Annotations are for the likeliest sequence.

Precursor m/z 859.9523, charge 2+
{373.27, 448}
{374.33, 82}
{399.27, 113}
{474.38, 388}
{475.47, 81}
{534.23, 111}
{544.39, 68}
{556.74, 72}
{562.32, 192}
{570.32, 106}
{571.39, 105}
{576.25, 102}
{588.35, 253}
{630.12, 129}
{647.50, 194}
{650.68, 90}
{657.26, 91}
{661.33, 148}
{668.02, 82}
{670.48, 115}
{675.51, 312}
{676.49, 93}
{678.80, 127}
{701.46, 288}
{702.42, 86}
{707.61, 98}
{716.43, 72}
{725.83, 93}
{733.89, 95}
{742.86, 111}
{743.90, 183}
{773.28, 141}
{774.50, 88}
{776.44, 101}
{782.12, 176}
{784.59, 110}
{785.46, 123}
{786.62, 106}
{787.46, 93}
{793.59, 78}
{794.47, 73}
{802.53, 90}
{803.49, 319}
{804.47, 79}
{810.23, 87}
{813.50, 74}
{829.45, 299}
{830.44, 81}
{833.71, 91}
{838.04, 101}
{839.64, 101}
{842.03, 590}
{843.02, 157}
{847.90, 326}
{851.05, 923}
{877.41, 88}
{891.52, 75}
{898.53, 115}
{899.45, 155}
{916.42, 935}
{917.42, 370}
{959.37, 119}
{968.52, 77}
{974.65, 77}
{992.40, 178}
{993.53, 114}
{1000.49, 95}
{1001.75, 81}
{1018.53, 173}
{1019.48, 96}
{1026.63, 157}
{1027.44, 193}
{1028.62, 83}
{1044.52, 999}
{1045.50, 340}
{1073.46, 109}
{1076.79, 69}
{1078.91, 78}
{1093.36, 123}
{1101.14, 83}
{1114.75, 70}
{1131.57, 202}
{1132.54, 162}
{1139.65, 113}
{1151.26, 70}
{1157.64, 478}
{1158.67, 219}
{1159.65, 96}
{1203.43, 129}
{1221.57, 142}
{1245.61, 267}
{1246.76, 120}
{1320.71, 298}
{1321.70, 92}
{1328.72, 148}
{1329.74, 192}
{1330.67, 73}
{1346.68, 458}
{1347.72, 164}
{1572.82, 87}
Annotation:
373.27	y3 +PEK
474.38	y4 +T
588.35	y5 +N
701.46	y6 +L
829.45	y7 +Q
916.42	y8 +S
1044.52	y9 +Q
1157.64	y10 +I
1320.71	y11 +Y
782.12	y13²⁺ +LE
399.27	b4
562.32	b5 +Y
675.51	b6 +I
803.49	b7 +Q
1018.53	b9 +SQ
1131.57	b10 +L
1245.61	b11 +N
1346.68	b12 +T
1572.82	b14 +PE
898.53	y8-H2O
899.45	y8-NH3
1139.65	y10-H2O
716.43	y12-H2O²⁺
544.39	b5-H2O
785.46	b7-H2O
1000.49	b9-H2O
1114.75	b10-NH3
1328.72	b12-H2O
1329.74	b12-NH3
534.23	a5
647.50	a6
570.32	y5-H2O or y10-H2O²⁺
851.05	p-H2O²⁺
374.33	y3 13C
475.47	y4 13C
676.49	b6 13C
702.42	y6 13C
804.47	b7 13C
830.44	y7 13C
917.42	y8 13C
1019.48	b9 13C
1045.50	y9 13C
1132.54	b10 13C
1158.67	y10 13C
1246.76	b11 13C
1321.70	y11 13C
1330.67	b12-NH3 13C
1347.72	b12 13C
Candidate: VGLEYIQSQLNTPEK (confidence 99%)
PTMs: none
Intensity explained: 65%
Bond coverage: 11 of 14
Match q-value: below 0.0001
Precursor neutral mass: 1717.890 Da
Residues the ladder does not order: V1-G2, L3-E4, P13-E14

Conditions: The study covers Bathymodiolus thermophilus and Bathymodiolus azoricus. Sample details: material: gill tissue. Digested with trypsin. Fragments were measured at unit resolution, so match them within 0.5 m/z.